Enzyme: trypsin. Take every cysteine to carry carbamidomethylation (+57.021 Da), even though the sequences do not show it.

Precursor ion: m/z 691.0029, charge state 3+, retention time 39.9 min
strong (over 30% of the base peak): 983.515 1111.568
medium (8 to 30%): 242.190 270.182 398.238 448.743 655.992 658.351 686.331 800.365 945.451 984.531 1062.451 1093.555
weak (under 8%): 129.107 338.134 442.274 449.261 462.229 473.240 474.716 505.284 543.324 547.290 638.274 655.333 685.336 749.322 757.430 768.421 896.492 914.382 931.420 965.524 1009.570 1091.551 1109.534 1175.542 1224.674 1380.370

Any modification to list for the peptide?
No modification to report.

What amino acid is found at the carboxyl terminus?
K, lysine.

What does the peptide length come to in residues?
17 residues long.

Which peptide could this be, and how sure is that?
1) HRVDFLQLMMNSHNNSK: 0.99

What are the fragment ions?
448.743 → b7(2+)
800.365 → y7
1062.451 → y9
686.331 → y6
896.492 → b7
505.284 → b8(2+)
655.333 → b5
768.421 → b6
914.382 → y8-NH3
931.420 → y8
1175.542 → y10
1009.570 → b8
685.336 → p-NH3(3+)
462.229 → y4

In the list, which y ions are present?
y4, y6, y7, y8, y9 and y10.

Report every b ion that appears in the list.
b5, b6, b7 and b8.